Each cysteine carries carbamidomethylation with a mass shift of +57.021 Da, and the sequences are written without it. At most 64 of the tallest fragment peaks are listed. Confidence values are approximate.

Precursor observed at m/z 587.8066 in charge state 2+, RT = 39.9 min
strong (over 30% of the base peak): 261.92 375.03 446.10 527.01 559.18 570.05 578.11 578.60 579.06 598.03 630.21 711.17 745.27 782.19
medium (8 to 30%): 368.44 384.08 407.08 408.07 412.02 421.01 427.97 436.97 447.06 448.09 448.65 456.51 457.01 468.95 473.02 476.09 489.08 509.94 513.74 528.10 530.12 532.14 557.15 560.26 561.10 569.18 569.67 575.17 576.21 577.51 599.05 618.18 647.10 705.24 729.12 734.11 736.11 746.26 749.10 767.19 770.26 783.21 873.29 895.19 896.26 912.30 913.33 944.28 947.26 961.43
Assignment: ETAQDALALSR
Reliability: very strong, 99%
PTMs: none; Molecular formula: C48H83N15O19; Calculated monoisotopic mass: 1173.5990 Da; Error: -0.3 ppm; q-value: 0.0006; Neutral mass: 1173.599 Da; Stretches of unproven order: E1-T2, S10-R11
Peak annotations: 261.92 y2 | 375.03 y3 | 412.02 b4-H2O | 446.10 y4 | 447.06 y4 M+1 | 527.01 b5-H2O | 528.10 b5-H2O M+1 | 559.18 y5 | 560.26 y5 M+1 | 578.60 prec-H2O++ | 630.21 y6 | 711.17 b7-H2O | 729.12 b7 | 745.27 y7 | 746.26 y7 M+1 | 782.19 b8-H2O | 873.29 y8 | 913.33 b9 | 944.28 y9

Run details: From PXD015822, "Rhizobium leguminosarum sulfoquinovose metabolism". Species of origin: Rhizobium cf. leguminosarum. Recorded for this sample: material: whole cell lysate; treatment: sulfoquinovose. Enzyme used for proteolysis: trypsin. Tandem mass spectra were obtained on LTQ Orbitrap Elite by means of CID fragmentation. Fragments were measured at unit resolution, so match them within 0.5 m/z.